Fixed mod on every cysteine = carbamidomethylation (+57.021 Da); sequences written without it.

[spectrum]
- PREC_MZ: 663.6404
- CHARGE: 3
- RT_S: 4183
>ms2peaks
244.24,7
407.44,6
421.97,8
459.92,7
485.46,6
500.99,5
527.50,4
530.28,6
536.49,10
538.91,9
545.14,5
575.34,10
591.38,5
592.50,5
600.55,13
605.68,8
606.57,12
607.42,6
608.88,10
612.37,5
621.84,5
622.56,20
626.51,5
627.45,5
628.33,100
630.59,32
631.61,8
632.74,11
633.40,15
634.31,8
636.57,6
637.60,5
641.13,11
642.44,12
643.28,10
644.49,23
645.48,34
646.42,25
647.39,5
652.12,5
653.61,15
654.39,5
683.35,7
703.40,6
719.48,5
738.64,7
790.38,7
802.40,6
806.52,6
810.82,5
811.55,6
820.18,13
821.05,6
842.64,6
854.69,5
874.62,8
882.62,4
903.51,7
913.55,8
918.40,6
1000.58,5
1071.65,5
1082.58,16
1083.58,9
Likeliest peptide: IQKLESDVSAQM[Dioxidation]EYCR
Confidence: 80%
Next best: anything else (confidence 20%)
Measured neutral mass: 1987.899 Da
Fragment ions:
b9²⁺: 500.99
b10²⁺: 536.49
y8²⁺: 538.91
b11²⁺: 600.55
b5: 612.37
y10²⁺: 645.48
y5: 790.38
y14²⁺: 874.62
b8: 913.55
y6: 918.40
b9: 1000.58
b10: 1071.65

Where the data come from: This sample is of Homo sapiens origin. The digesting enzyme was trypsin. The fragments were produced by CID. Fragment masses are of low resolution, good to about 0.5 m/z.